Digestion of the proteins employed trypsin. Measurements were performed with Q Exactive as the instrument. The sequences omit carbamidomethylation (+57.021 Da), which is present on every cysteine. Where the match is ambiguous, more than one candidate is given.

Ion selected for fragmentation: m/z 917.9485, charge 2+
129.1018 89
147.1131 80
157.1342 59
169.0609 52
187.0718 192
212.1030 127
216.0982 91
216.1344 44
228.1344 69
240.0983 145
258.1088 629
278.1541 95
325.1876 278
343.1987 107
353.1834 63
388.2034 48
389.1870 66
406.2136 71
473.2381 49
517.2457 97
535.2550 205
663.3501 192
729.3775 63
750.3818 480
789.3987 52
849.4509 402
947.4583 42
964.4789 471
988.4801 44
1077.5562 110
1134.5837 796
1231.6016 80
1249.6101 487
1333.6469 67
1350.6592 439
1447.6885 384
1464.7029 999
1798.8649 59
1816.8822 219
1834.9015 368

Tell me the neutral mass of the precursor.
Applying (m/z − 1.00728) × 2 yields 1833.882 Da.

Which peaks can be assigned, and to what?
{"147.11": "y1", "278.15": "y2", "406.21": "y3", "535.26": "y4", "663.35": "y5", "750.38": "y6", "849.45": "y7", "964.48": "y8", "1077.56": "y9", "1134.58": "y10", "1249.61": "y11", "1350.66": "y12", "1464.70": "y13", "789.40": "y14 2+", "187.07": "b2", "258.11": "b3", "129.10": "y1-H2O", "388.20": "y3-H2O", "389.19": "y3-NH3", "517.25": "y4-H2O", "947.46": "y8-NH3", "1231.60": "y11-H2O", "1447.69": "y13-NH3", "169.06": "b2-H2O", "240.10": "b3-H2O", "353.18": "b4-H2O", "216.10": "int(NT)", "216.13": "int(SK)", "228.13": "int(IN)", "473.24": "int(SKEQ)"}

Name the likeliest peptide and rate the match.
EGAINTDGLDVSKEQMK
ID confidence: 0.99

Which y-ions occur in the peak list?
y1, y2, y3, y4, y5, y6, y7, y8, y9, y10, y11, y12, y13 and y14.